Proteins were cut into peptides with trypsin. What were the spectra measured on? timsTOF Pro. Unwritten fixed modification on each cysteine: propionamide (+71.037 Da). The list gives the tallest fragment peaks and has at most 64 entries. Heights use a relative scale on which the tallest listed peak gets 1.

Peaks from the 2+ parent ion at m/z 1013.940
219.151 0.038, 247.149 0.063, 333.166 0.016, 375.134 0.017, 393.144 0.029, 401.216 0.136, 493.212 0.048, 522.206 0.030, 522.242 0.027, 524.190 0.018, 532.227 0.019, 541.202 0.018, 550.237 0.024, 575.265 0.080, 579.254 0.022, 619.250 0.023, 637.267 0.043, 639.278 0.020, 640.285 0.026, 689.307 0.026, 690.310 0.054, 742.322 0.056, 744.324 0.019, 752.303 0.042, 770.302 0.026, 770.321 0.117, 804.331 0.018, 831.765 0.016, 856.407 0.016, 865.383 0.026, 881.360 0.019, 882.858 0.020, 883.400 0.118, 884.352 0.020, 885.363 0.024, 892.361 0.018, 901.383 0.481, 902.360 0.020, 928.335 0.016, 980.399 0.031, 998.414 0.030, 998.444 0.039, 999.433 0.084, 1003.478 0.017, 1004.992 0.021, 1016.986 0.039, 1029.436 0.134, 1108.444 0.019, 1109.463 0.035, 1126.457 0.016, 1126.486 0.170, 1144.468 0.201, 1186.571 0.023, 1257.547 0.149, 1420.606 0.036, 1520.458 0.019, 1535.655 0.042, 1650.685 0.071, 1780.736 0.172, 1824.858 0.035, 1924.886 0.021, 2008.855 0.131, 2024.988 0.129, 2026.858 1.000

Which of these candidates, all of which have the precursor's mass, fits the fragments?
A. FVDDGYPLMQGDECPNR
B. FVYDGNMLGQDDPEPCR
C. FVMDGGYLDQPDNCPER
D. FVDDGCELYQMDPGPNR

Option: C; peptide: FVMDGGYLDQPDNCPER.

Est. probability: 0.99
Matched peaks: y3 at 401.216; y4 at 575.265; y5 at 689.307; y6 at 804.331; y7 at 901.383; y8 at 1029.436; y9 at 1144.468; y10 at 1257.547; y11 at 1420.606; y15 at 1780.736; b4 at 493.212; b5 at 550.237; b7 at 770.321; b8 at 883.400; b9 at 998.414; b10 at 1126.486; y7-NH3 at 884.352; y9-H2O at 1126.457; b5-H2O at 532.227; b7-H2O at 752.303; b8-H2O at 865.383; b9-H2O at 980.399; b10-NH3 at 1109.463; a2 at 219.151; a5 at 522.242; a7 at 742.322; precursor at 2026.858